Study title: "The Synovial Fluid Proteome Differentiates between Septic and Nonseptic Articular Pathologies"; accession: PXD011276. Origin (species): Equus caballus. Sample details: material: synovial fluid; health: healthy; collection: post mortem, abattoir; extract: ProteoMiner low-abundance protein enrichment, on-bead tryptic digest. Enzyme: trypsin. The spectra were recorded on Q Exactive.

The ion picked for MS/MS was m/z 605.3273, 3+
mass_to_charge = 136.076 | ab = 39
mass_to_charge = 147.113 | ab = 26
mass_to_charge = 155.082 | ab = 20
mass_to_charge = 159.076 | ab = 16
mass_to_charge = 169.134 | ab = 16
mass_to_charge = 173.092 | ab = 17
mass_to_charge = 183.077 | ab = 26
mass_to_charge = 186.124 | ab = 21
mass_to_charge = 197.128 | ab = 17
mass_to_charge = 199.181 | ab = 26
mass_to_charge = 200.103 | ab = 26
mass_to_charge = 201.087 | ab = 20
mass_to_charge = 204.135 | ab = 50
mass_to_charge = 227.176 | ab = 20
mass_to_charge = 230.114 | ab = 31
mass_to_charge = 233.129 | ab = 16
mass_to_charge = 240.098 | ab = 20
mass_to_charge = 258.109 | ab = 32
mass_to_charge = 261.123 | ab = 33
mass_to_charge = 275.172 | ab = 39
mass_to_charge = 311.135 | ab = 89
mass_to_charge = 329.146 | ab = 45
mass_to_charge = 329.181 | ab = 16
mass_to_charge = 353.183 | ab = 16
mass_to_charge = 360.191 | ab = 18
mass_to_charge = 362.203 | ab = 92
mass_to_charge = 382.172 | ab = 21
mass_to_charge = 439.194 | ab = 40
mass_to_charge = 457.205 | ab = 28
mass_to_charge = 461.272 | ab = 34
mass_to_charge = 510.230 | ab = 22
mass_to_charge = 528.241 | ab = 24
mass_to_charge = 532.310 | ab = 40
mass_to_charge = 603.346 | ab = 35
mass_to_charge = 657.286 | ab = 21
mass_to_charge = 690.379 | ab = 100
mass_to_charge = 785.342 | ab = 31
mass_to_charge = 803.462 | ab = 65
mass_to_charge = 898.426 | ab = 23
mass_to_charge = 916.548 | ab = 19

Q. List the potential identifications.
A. EAQAGAEQLLLSAAVSAGK
Estimated confidence: very strong
Close rivals: none in contention

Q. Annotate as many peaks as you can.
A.
y8 690.38
y4 362.20
b3-H2O 311.14
y9 803.46
y2 204.14
b3 329.15
y6 532.31
b5-H2O 439.19
y3 275.17
y7 603.35
y5 461.27
int(EQ) 258.11
b8 785.34
int(SAA) 230.11
b5 457.21
int(LL-CO) 199.18
int(AQ) 200.10
b2-H2O 183.08
y1 147.11
b6 528.24
b9 898.43
b6-H2O 510.23
b4-H2O 382.17
y2-H2O 186.12
b7 657.29
int(LL) 227.18
b2 201.09
int(EQ-H2O) 240.10
y10 916.55
a2 173.09
int(SAAV) 329.18
int(SA) 159.08

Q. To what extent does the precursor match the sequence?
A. Compared with the calculated m/z (605.3267), the error amounts to +1.1 ppm.